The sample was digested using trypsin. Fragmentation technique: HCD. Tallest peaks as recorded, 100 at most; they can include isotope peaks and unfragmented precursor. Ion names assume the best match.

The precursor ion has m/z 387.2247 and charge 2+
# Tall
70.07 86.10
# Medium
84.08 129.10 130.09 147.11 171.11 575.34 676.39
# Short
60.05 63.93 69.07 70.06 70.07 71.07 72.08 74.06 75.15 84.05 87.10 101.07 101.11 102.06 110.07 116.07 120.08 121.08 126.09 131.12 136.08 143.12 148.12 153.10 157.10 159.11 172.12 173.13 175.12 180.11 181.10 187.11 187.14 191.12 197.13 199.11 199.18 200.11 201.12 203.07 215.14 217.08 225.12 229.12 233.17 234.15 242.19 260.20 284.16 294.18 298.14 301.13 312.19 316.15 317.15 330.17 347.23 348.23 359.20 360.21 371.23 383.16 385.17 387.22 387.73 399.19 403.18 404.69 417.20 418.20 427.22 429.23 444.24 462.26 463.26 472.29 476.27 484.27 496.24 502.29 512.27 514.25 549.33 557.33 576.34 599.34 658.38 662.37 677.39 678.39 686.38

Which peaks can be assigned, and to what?
147.11  y1 +K
260.20  y2 +L
347.23  y3 +S
462.26  y4 +D
575.34  y5 +L
676.39  y6 +T
199.11  b2 +PT
312.19  b3 +L
427.22  b4 +D
514.25  b5 +S
129.10  y1-H2O
130.09  y1-NH3
242.19  y2-H2O
444.24  y4-H2O
557.33  y5-H2O
658.38  y6-H2O
181.10  b2-H2O
294.18  b3-H2O
496.24  b5-H2O
171.11  a2
387.22  precursor 2+
173.13  int(SL-CO)
187.14  int(TL-CO)
197.13  int(TL-H2O)
201.12  int(SL)
203.07  int(DS)
215.14  int(TL)
229.12  int(LD)
298.14  int(LDS-H2O)
316.15  int(LDS)
330.17  int(TLD)
417.20  int(TLDS)
429.23  int(LDSL)
60.05  imm S
70.07  imm P
74.06  imm T
84.08  imm K-NH3
86.10  imm L/I
101.11  imm K
71.07  imm P iso1
87.10  imm L/I iso1
148.12  y1 iso1
172.12  a2 iso1
200.11  b2 iso1
317.15  int(LDS) iso1
348.23  y3 iso1
387.73  precursor 2+ iso1
418.20  int(TLDS) iso1
463.26  y4 iso1
576.34  y5 iso1
677.39  y6 iso1
678.39  y6 iso2

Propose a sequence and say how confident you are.
PTLDSLK
ID confidence: high

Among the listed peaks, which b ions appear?
b2, b3, b4 and b5.

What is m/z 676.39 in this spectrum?
m/z 676.39, ion y6, the last 6 residues (TLDSLK), charge 1+.

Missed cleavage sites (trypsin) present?
Missed cleavages: none.

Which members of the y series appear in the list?
y1, y2, y3, y4, y5 and y6.